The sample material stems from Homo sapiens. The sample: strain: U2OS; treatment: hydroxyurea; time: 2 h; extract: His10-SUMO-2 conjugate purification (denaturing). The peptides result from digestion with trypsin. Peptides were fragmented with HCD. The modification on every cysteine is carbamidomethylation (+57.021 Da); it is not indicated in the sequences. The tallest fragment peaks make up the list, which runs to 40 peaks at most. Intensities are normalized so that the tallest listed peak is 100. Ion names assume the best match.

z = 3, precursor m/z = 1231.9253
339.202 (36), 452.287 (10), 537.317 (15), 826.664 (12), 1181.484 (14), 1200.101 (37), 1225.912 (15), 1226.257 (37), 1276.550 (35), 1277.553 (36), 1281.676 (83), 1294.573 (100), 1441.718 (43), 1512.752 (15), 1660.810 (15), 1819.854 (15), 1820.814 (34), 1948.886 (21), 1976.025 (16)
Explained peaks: 537.317 = y4, 1281.676 = y10, 1441.718 = y11 +C, 1512.752 = y12 +A, 1819.854 = y14 +CF, 1200.101 = y19^2, 1181.484 = b11, 1294.573 = b12 +L, 1276.550 = b12-18, 1277.553 = b12-17, 1225.912 = prec-17^3, 339.202 = internal-LPQ, 452.287 = internal-LLPQ
Interpretation: EATDDGHNNNLLPQIIQCFACPNCFLLFSRK with an M+1 precursor (60%)
Observed mass: 3692.754 Da (M+1 peak)